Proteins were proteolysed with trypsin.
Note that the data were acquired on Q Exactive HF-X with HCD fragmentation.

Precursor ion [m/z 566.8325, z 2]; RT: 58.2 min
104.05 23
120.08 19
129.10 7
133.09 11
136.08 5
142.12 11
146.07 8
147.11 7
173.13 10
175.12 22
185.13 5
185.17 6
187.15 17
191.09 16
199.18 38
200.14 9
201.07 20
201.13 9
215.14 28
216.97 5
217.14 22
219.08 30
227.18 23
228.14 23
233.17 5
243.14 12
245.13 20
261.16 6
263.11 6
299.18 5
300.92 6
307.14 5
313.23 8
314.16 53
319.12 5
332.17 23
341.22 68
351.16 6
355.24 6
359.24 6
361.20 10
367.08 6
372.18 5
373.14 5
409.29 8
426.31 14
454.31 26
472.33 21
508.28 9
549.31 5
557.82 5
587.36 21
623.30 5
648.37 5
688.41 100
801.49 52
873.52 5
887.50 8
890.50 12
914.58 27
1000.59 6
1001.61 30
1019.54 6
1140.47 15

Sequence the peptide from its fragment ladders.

The precursor ion (m/z 566.8325, charge 2+) has a neutral mass of 1131.650 Da.

y ions: C-terminus first, starting mass water plus a proton (19.018):
y1 175.12: +156.10 = R
y3 359.24: +184.12 = a gap, perhaps A + L/I
y4 472.33: +113.09 = L/I
y5 587.36: +115.03 = D
y6 688.41: +101.05 = T
y7 801.49: +113.08 = L/I
y8 914.58: +113.09 = L/I
y9 1001.61: +87.03 = S
MH+ - last y ion: 131.05 = M

b-ion ladder, read starting at the N-terminus, from a single proton (1.007):
b2 219.08: +218.07 = a gap, perhaps A + M(+15.99), or M + S
b3 332.17: +113.09 = L/I
b ion 887.50: +555.33 = an unresolved gap
Whole peptide (MH+, less water) minus the last b ion: 227.15 = a gap, perhaps A + R, or K + V

Joining the ladders at b 887.50 and y 359.24: 113.08 = L/I
Joining the ladders at b 887.50 and y 175.12: 71.04 = A

The match is the peptide MSLITDIIAR. Its calculated mass is 1131.632 Da. Telling L from I takes more than these masses.

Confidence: 0.99
Fragment ions: 688.41 = y6; 314.16 = b3-H2O; 801.49 = y7; 199.18 = LI-CO internal; 1001.61 = y9; 219.08 = b2; 215.14 = IT internal; 914.58 = y8; 104.05 = immonium M; 332.17 = b3; 227.18 = LI internal; 175.12 = y1; 472.33 = y4; 587.36 = y5; 201.07 = b2-H2O; 187.15 = IT-CO internal; 191.09 = a2; 173.13 = SL-CO internal; 201.13 = SL internal; 887.50 = b8; 359.24 = y3; 185.13 = IA internal; 557.82 = prec-H2O²⁺